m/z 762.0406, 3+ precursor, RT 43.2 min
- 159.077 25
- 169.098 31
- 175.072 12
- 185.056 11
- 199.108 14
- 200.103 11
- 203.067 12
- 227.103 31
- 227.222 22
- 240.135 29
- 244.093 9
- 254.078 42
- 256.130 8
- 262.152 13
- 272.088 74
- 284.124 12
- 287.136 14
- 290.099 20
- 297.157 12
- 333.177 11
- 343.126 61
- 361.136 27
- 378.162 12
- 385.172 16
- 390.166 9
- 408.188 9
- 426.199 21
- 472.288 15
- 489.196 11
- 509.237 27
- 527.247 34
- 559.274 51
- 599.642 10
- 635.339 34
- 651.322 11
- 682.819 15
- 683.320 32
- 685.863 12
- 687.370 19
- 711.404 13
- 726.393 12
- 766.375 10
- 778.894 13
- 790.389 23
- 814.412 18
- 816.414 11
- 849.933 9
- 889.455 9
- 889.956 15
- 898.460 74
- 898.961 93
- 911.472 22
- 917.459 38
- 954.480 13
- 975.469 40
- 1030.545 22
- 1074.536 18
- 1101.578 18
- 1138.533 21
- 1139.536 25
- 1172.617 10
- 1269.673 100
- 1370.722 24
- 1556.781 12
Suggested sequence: DSSAQPAAGETPAAITEKPEGEK
Match confidence: 0.99
Formula: C95H154N26O39; Matched intensity: 71%; Bond coverage: 17 of 22; Order taken from the database: D1-S2, G9-E10, P19-E20, G21-K23
Assignments: SA internal at 159.077; PA internal at 169.098; a2 at 175.072; b2-H2O at 185.056; TP internal at 199.108; AQ internal at 200.103; b2 at 203.067; PE internal at 227.103; PAA internal at 240.135; b3-H2O at 272.088; PEG internal at 284.124; SAQ internal at 287.136; b3 at 290.099; AQP internal at 297.157; y3 at 333.177; b4-H2O at 343.126; b4 at 361.136; GETP internal at 385.172; PAAGE internal at 426.199; b5 at 489.196; PAAGET internal at 527.247; y5 at 559.274; y12++ at 635.339; y13++ at 685.863; y6 at 687.370; y15++ at 778.894; y16++ at 814.412; y7 at 816.414; y17++ at 849.933; y18-H2O++ at 889.455; y18-H2O++ iso1 at 889.956; y18++ at 898.460; y18++ iso1 at 898.961; y8 at 917.459; y9 at 1030.545; y10 at 1101.578; y11 at 1172.617; y12 at 1269.673; y13 at 1370.722; y15 at 1556.781

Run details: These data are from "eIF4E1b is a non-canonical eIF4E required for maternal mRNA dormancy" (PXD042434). The sample was taken from Danio rerio. For digestion, trypsin was used. The fragmentation method was HCD.